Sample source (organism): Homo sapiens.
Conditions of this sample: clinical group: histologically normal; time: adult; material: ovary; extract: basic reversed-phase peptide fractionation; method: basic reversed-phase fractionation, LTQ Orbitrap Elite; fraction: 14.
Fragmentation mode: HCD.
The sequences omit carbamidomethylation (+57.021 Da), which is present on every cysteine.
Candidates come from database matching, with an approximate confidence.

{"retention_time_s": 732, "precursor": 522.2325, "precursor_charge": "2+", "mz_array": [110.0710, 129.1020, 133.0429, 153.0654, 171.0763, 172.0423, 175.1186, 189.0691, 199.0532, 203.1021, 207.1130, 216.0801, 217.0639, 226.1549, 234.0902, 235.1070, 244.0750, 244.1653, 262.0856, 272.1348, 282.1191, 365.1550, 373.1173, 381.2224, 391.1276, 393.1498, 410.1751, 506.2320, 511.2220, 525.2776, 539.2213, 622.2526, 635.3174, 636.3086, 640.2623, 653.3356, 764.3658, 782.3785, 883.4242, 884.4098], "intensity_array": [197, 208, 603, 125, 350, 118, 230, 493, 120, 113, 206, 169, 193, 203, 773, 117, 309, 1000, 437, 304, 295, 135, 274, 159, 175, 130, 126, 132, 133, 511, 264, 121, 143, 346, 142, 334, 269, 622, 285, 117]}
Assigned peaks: imm(H) = 110.0710 | y1-H2O = 129.1020 | a1 = 133.0429 | y2-H2O = 226.1549 | a2 = 234.0902 | b2-H2O = 244.0750 | y2 = 244.1653 | b2 = 262.0856 | int. GSH = 282.1191 | b3-H2O = 373.1173 | y3 = 381.2224 | b3 = 391.1276 | int. QGSH = 410.1751 | y5 = 525.2776 | y6-NH3 = 636.3086 | y6 = 653.3356 | y7-H2O = 764.3658 | y7 = 782.3785 | y8 = 883.4242
Putative peptide: CTEQGSHPK
Match confidence: 99%
Formula: C41H66N14O16S
Calculated monoisotopic mass: 1042.4502 Da
Error: +0.2 ppm
Intensity explained: 65%
Backbone bonds with an ion: 6 of 8
Source protein: Myosin-11 (MYH11, P35749)
Protein's organism: Homo sapiens
Residues whose order the peaks leave open: G5-S6, P8-K9